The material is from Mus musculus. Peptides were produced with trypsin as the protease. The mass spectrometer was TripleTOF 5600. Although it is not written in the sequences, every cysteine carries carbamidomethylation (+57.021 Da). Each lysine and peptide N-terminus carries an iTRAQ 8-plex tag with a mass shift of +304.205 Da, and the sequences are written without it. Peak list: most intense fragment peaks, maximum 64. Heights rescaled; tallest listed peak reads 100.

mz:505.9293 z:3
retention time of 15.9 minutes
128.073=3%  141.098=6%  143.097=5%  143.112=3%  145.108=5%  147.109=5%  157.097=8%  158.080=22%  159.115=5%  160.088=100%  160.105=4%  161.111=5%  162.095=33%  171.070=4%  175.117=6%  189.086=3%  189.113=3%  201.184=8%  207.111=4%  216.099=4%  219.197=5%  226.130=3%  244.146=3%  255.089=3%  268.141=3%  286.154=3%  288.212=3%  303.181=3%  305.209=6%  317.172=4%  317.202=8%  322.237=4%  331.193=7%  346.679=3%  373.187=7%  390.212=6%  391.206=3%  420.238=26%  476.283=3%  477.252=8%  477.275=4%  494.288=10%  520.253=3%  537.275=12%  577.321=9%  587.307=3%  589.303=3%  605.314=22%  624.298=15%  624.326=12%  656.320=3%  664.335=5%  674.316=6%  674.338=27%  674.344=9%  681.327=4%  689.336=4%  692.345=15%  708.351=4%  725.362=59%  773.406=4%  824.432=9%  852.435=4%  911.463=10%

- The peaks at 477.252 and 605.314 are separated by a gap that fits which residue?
  With a residue mass of 128.059, glutamine (Q) matches the gap of 128.062.

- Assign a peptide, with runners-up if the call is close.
  * DGQSVTSFSQR: almost certain

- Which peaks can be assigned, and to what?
  175.117 -> y1, 189.086 -> internal TS, 286.154 -> y2-NH3, 303.181 -> y2, 305.209 -> whole tag, 373.187 -> y3-NH3, 390.212 -> y3, 420.238 -> b1, 477.252 -> b2, 520.253 -> y9^2, 537.275 -> y4, 577.321 -> a3, 587.307 -> b3-H2O, 605.314 -> b3, 624.298 -> y5, 674.338 -> b4-H2O, 692.345 -> b4, 725.362 -> y6, 773.406 -> b5-H2O, 824.432 -> y7, 911.463 -> y8

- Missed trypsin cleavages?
  There are none.